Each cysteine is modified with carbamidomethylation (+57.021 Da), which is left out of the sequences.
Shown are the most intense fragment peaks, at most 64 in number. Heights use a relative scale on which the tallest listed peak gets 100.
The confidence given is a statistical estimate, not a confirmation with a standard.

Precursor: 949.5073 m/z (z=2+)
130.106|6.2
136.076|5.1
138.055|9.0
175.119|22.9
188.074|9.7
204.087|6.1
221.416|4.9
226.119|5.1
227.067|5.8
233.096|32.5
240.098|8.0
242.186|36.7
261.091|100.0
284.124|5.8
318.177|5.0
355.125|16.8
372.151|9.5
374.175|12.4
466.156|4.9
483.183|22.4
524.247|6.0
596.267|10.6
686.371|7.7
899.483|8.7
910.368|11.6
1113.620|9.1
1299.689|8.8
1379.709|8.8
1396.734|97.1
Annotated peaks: 175.12 is y1, 233.10 is a2, 242.19 is internal LK, 261.09 is b2, 284.12 is internal PGE, 374.18 is b3, 686.37 is y5, 899.48 is y7, 1113.62 is y9, 1299.69 is y11, 1379.71 is y12-NH3, 1396.73 is y12
Putative IDs:
1. MELKPGETLNVNFHLR [very likely]
Modified residues: none
Molecular formula: C84H136N24O24S
Share of listed intensity explained: 70%
Cleavages seen: 8 of 15
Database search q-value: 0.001
Protein: Complement C3 (C3, A0A9L0SDT3)
Taxon: Equus caballus
Residues whose order the peaks leave open: M1-E2, G6-E7, T8-L9, N10-V11, N12-L15

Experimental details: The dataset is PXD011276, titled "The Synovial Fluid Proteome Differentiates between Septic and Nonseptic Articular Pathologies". Derived from Equus caballus. Synovial fluid treated with hyaluronidase, low-abundance proteins enriched with ProteoMiner beads, on-bead trypsin digestion with RapiGest; nano-LC C18 2 h gradient, Q Exactive HF positive DDA top12 HCD; Progenesis QI label-free quantification. The sample: material: synovial fluid; health: healthy; collection: post mortem, abattoir; extract: ProteoMiner low-abundance protein enrichment, on-bead tryptic digest. The sample was digested using trypsin.